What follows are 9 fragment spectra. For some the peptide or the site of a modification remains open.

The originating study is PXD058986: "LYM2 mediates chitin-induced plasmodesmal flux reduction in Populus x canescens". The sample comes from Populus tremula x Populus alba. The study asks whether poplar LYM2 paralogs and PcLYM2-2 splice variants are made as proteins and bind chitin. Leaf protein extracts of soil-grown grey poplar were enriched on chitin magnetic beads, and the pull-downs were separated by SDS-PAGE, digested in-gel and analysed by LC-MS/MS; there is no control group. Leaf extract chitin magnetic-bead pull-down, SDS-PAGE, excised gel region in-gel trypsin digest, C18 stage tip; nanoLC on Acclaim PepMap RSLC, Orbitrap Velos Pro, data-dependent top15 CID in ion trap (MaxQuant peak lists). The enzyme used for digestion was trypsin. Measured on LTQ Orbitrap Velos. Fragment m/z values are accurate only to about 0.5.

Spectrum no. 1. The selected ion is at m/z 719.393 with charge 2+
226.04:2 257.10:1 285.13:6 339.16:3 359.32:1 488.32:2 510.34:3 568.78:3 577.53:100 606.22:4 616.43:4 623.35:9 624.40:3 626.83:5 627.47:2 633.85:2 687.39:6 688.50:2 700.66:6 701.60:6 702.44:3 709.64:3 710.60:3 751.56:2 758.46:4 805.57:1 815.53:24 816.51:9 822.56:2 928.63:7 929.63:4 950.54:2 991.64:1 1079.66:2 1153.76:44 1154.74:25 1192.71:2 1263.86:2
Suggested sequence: (+57.02)-AGVPQLGAAQELAR [favoured, 70%]
Labelled peaks:
mz,ion
285.13,b3
359.32,y3
488.32,y4
510.34,b5
577.53,y11^2
616.43,y5
623.35,b6
624.40,b6 isotope
626.83,y12^2
687.39,y6
688.50,y6 isotope
751.56,b8
758.46,y7
815.53,y8
816.51,y8 isotope
822.56,b9
928.63,y9
929.63,y9 isotope
950.54,b10
1079.66,b11
1153.76,y11
1154.74,y11 isotope
1192.71,b12
1263.86,b13

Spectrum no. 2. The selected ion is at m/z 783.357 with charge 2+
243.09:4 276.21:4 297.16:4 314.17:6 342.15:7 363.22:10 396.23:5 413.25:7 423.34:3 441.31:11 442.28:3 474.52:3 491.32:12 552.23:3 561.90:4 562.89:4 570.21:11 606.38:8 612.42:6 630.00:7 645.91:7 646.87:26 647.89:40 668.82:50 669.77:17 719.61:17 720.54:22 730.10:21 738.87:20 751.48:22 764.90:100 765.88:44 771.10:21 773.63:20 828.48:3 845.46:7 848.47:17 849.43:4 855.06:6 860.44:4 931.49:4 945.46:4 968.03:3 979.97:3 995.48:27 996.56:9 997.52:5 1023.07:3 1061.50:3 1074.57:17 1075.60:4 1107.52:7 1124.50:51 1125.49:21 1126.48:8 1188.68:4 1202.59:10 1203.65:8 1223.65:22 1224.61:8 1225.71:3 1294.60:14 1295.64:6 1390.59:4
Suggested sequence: GGGVAVEM(+15.99)QNDQSTR isolated at M+1 [secure, 99%]
PTMs: oxidation on M8; Chemical formula: C60H101N21O26S; Monoisotopic mass: 1563.6947 Da; Backbone bonds with an ion: 11 of 14; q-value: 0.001; Residues whose order the peaks leave open: G1-V4
Labelled peaks:
mz,ion
276.21,y2
314.17,a5
342.15,b5
363.22,y3
413.25,a6
423.34,b6-H2O
441.31,b6
442.28,b6 isotope
491.32,y4
562.89,y9^2
570.21,b7
606.38,y5
612.42,y10^2
647.89,y11^2
720.54,y6
828.48,b9-NH3
845.46,b9
848.47,y7
849.43,y7 isotope
931.49,a10
995.48,y8
996.56,y8 isotope
1074.57,b11
1075.60,b11 isotope
1107.52,y9-NH3
1124.50,y9
1125.49,y9 isotope
1202.59,b12
1203.65,b12 isotope
1223.65,y10
1224.61,y10 isotope
1294.60,y11
1295.64,y11 isotope
1390.59,b14

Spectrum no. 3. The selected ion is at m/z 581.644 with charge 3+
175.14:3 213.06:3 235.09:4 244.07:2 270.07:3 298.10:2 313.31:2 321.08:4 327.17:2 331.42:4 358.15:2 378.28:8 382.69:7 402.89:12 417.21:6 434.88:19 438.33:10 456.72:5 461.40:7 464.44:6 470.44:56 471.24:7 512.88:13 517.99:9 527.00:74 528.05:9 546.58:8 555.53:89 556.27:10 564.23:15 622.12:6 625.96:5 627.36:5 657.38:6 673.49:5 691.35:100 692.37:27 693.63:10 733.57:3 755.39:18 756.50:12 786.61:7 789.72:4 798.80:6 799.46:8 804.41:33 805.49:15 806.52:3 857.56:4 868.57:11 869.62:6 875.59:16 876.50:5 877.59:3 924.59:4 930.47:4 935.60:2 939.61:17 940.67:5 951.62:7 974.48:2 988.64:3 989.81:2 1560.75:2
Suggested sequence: KDSPLDVIAIN(+0.98)DTGGVK [secure, 98%]
PTMs: deamidation on N11; Chemical formula: C75H127N19O28; Monoisotopic mass: 1741.9098 Da; Backbone bonds with an ion: 5 of 16; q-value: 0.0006; Residues whose order the peaks leave open: K1-D2, S3-V7, N11-K17
Labelled peaks:
mz,ion
244.07,b2
378.28,b7^2
402.89,y8^2
434.88,b8^2
438.33,y9^2
470.44,b9^2
517.99,b10-H2O^2
527.00,b10^2
691.35,y7
755.39,b7
804.41,y8
805.49,y8 isotope
857.56,y9-H2O
868.57,b8
869.62,b8 isotope
875.59,y9
876.50,y9 isotope
939.61,b9
940.67,b9 isotope
988.64,y10

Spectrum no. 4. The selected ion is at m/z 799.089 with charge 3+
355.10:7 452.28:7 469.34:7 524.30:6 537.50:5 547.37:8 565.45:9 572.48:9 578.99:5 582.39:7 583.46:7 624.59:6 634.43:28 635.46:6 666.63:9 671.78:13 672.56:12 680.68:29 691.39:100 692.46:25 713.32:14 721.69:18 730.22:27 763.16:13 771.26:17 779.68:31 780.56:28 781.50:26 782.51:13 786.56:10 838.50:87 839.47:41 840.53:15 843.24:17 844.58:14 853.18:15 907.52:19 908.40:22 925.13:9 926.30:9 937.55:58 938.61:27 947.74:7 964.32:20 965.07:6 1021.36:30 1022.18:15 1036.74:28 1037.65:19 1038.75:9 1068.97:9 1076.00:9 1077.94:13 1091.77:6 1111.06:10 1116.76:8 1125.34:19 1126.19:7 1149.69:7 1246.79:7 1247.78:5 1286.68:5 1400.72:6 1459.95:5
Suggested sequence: GIALNLENENVGIVVFGSDTAIK with a sodium ion in place of a proton (+21.982 Da); the site is not settled [probable, 90%]
Labelled peaks:
mz,ion
452.28,b5-NH3
469.34,b5
547.37,y5
565.45,b6-NH3
582.39,b6
634.43,y6
635.46,y6 isotope
680.68,b13^2
691.39,y7
692.46,y7 isotope
730.22,b14^2
779.68,b15^2
838.50,y8
839.47,y8 isotope
843.24,y16^2
853.18,b16^2
907.52,y17^2
925.13,b18^2
937.55,y9
938.61,y9 isotope
964.32,y18^2
1021.36,y19^2
1036.74,y10
1037.65,y10 isotope
1077.94,y20^2
1125.34,b22^2
1149.69,y11
1246.79,b12
1247.78,b12 isotope

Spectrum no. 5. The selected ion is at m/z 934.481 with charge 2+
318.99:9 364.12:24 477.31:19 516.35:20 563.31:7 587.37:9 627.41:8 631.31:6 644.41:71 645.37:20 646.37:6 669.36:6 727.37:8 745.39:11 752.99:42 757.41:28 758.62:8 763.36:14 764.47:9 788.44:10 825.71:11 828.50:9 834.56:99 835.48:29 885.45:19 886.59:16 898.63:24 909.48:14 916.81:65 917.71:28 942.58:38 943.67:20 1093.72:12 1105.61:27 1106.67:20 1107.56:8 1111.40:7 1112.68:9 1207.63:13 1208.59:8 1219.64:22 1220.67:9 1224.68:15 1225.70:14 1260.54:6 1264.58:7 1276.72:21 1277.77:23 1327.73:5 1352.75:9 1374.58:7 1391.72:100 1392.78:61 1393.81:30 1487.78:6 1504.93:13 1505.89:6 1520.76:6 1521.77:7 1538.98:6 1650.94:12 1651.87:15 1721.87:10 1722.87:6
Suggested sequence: SIYLN(+0.98)GNYGGALGANALAK [favoured, 65%]; else SIYLNGN(+0.98)YGGALGANALAK [outside chance, 30%]
Positional isomers that this scan does not fully resolve.
Labelled peaks under the best match:
mz,ion
364.12,b3
477.31,b4
516.35,y5
587.37,y6
627.41,y7-NH3
631.31,b6-H2O
644.41,y7
645.37,y7 isotope
745.39,b7-H2O
752.99,y16^2
757.41,y8
763.36,b7
828.50,y9
834.56,y17^2
885.45,y10
909.48,b8-NH3
942.58,y11
943.67,y11 isotope
1105.61,y12
1106.67,y12 isotope
1111.40,b11
1207.63,b12-NH3
1208.59,b12-NH3 isotope
1219.64,y13
1220.67,y13 isotope
1224.68,b12
1225.70,b12 isotope
1264.58,b13-NH3
1276.72,y14
1352.75,b14
1374.58,y15-NH3
1391.72,y15
1392.78,y15 isotope
1487.78,y16-NH3
1504.93,y16
1505.89,y16 isotope
1520.76,b16-NH3
1521.77,b16-NH3 isotope
1650.94,b17
1651.87,b17 isotope
1721.87,b18
1722.87,b18 isotope

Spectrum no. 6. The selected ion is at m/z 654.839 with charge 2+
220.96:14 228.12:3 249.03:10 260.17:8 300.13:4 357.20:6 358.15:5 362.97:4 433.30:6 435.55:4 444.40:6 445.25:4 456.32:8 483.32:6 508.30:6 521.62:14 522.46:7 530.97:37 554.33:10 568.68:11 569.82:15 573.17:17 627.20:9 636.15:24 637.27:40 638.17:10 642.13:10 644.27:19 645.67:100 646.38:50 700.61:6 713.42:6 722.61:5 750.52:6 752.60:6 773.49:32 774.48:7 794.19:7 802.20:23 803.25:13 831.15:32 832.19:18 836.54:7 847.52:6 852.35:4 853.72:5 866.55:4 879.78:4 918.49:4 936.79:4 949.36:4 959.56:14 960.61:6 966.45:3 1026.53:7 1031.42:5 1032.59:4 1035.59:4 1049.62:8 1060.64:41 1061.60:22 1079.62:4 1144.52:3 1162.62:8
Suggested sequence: TFTE(+57.02)EAEALLK [favoured, 75%]
Labelled peaks:
mz,ion
220.96,a2
249.03,b2
260.17,y2
444.40,y4
508.30,a4
530.97,y9^2
573.17,y5
644.27,y6
645.67,precursor-H2O^2
773.49,y7
774.48,y7 isotope
847.52,b7-H2O
918.49,b8-H2O
959.56,y8
960.61,y8 isotope
1031.42,b9-H2O
1032.59,b9-H2O isotope
1049.62,b9
1060.64,y9
1061.60,y9 isotope
1144.52,b10-H2O
1162.62,b10

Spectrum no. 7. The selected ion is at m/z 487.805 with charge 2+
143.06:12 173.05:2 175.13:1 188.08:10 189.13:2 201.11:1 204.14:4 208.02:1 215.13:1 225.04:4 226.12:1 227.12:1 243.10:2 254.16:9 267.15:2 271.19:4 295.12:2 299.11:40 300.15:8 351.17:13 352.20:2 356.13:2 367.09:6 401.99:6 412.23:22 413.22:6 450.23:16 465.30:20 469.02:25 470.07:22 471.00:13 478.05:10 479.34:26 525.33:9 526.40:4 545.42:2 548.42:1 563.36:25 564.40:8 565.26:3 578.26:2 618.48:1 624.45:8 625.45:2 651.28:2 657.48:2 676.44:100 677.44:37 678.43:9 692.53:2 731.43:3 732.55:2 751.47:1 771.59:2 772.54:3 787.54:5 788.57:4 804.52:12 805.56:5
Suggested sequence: (+57.02)-LQLIVFGK [probable, 90%]
PTMs: carbamidomethylation on the N-terminus; Chemical formula: C47H79N11O11; Monoisotopic mass: 973.5961 Da; Backbone bonds with an ion: 6 of 7; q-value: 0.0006; Residues whose order the peaks leave open: G7-K8
Labelled peaks:
mz,ion
143.06,a1
204.14,y2
271.19,a2
299.11,b2
351.17,y3
352.20,y3 isotope
412.23,b3
413.22,b3 isotope
450.23,y4
525.33,b4
526.40,b4 isotope
563.36,y5
564.40,y5 isotope
624.45,b5
625.45,b5 isotope
676.44,y6
677.44,y6 isotope
787.54,y7-NH3
788.57,y7-NH3 isotope
804.52,y7
805.56,y7 isotope

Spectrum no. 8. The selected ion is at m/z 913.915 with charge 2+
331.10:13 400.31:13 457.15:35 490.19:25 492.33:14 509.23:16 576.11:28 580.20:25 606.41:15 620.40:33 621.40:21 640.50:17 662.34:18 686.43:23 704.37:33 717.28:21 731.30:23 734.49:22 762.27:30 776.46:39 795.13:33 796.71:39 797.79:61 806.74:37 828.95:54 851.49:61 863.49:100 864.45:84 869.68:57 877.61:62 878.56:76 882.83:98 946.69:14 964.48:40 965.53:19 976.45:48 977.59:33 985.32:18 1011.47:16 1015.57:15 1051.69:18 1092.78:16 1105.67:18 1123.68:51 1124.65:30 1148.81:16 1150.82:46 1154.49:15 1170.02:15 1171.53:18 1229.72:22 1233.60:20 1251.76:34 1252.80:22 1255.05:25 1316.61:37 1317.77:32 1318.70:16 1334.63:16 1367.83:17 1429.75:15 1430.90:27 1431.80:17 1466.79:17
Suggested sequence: DVM(+15.99)VDGAFLSNTDN(+0.98)GVR [probable, 95%]
PTMs: oxidation on M3 and deamidation on N14; Chemical formula: C75H119N21O30S; Monoisotopic mass: 1825.8152 Da; Backbone bonds with an ion: 6 of 16; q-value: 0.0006; Residues whose order the peaks leave open: D1-D5, G6-A7, T12-R17
Labelled peaks:
mz,ion
662.34,y6
686.43,b7-H2O
704.37,b7
776.46,y7
851.49,b8
863.49,y8
964.48,b9
965.53,b9 isotope
976.45,y9
977.59,y9 isotope
1051.69,b10
1105.67,y10-H2O
1123.68,y10
1124.65,y10 isotope
1251.76,y12
1252.80,y12 isotope

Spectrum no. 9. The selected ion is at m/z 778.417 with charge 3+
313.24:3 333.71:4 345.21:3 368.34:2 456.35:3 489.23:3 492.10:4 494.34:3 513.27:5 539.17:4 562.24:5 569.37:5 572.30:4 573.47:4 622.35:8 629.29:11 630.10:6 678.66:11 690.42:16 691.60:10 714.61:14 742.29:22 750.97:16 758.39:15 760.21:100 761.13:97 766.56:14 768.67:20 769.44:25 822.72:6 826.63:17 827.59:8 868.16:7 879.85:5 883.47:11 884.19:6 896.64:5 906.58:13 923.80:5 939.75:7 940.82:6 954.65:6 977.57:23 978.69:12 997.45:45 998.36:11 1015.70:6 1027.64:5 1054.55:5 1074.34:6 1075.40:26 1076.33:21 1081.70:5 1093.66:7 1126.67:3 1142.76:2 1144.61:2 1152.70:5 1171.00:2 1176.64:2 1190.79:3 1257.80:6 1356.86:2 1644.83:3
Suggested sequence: AIGVDLLNNPDLVATDPVISFK plus a sodium ion in place of a proton (+21.982 Da), site not determined [probable, 90%]
Labelled peaks:
mz,ion
313.24,a4
456.35,b5
489.23,y9^2
494.34,y4
569.37,b6
629.29,b12^2
678.66,b13^2
690.42,y6
714.61,b14^2
760.21,y14-H2O^2
769.44,y14^2
822.72,b16^2
826.63,y15^2
906.58,y8
939.75,y17^2
977.57,y9
978.69,y9 isotope
997.45,y18^2
1075.40,y20^2
1144.61,b11
1257.80,b12
1356.86,b13